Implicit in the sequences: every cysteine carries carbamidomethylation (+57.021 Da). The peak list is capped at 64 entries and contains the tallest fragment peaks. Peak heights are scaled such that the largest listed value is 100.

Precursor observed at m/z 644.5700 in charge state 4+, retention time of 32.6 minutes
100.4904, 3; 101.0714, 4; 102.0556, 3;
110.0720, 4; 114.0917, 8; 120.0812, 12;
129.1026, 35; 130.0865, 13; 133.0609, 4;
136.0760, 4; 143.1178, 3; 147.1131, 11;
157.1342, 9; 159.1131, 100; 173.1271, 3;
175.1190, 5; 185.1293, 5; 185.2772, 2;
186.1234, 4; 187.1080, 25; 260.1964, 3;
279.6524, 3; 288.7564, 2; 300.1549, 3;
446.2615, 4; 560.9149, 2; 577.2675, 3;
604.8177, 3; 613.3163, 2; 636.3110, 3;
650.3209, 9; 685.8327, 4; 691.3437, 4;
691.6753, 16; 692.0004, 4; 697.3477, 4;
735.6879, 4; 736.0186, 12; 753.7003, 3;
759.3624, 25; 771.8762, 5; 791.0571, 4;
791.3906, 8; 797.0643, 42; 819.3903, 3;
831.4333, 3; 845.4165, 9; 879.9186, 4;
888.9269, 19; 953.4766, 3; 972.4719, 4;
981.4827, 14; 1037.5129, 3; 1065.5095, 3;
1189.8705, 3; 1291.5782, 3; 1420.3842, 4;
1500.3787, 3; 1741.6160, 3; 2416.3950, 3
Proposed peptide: SVLADQGKSFATASHRNTEEEGLK 0.90
Elemental formula: C108H175N33O40 | Theoretical neutral mass: 2574.2674 Da | Precursor mass error: -6.4 ppm | Backbone bonds with an ion: 14 of 23 | Species: Homo sapiens | Observed mass: 2574.251 Da | Stretches of unproven order: S1-V2, G7-K8, A11-T12, S14-E20
Peak assignments: [(147.1131, "y1"), (260.1964, "y2"), (159.1131, "y3++"), (446.2615, "y4"), (650.3209, "y11++"), (685.8327, "y12++"), (771.8762, "y14++"), (845.4165, "y15++"), (888.9269, "y16++"), (981.4827, "y18++"), (697.3477, "y19+++"), (735.6879, "y20+++"), (759.3624, "y21+++"), (797.0643, "y22+++"), (187.1080, "b2"), (1065.5095, "b20++"), (753.7003, "b21+++"), (129.1026, "y1-H2O"), (130.0865, "y1-NH3"), (879.9186, "y16-H2O++"), (972.4719, "y18-H2O++"), (157.1342, "internal LA-CO"), (185.1293, "internal LA"), (186.1234, "internal GK"), (300.1549, "internal LAD"), (101.0714, "imm(Q)"), (102.0556, "imm(E)"), (110.0720, "imm(H)"), (120.0812, "imm(F)")]

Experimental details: The sample material stems from Homo sapiens. Conditions of this sample: material: peripheral blood mononuclear cells; treatment: inflammatory stimulation plus dexamethasone; extract: nuclear proteins; method: Q Exactive LC-MS/MS. Proteins were proteolysed with trypsin. Fragmentation mode: HCD.